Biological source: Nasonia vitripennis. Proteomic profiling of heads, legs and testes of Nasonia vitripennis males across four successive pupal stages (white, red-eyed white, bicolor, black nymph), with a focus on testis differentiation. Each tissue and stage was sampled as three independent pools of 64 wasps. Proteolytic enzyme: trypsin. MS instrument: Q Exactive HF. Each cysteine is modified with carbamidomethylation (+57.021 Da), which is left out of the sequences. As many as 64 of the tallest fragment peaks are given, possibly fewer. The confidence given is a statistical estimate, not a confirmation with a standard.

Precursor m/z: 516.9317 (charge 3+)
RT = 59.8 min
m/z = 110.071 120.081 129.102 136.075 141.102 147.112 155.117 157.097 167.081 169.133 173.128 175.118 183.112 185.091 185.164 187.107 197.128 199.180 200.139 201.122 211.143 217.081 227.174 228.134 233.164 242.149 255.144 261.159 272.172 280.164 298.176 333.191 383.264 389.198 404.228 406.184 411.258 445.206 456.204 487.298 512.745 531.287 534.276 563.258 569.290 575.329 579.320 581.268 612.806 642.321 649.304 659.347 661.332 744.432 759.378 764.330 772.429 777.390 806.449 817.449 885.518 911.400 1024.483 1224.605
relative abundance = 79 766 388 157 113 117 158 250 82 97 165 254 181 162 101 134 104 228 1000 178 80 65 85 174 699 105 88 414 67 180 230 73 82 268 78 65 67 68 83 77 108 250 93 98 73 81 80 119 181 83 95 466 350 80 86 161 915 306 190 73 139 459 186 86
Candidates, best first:
- NIPSLIFDDKACR: 0.99
Formula: C67H109N19O21S; Calculated mass: 1547.7766 Da; Protein's organism: Nasonia vitripennis; Order not shown by the fragments: N1-I2, A11-C12
Ions assigned: 200.139 (a2); 120.081 (Imm-F); 911.400 (y7); 661.332 (y11++); 175.118 (y1); 298.176 (int. IPS); 1024.483 (y8); 612.806 (y10++); 280.164 (int. IPS-H2O); 228.134 (b2); 764.330 (y6); 512.745 (y8++); 649.304 (y5); 534.276 (y4); 1224.605 (y10); 456.204 (y7++); 569.290 (y9++); 411.258 (int. IPSL); 406.184 (y3)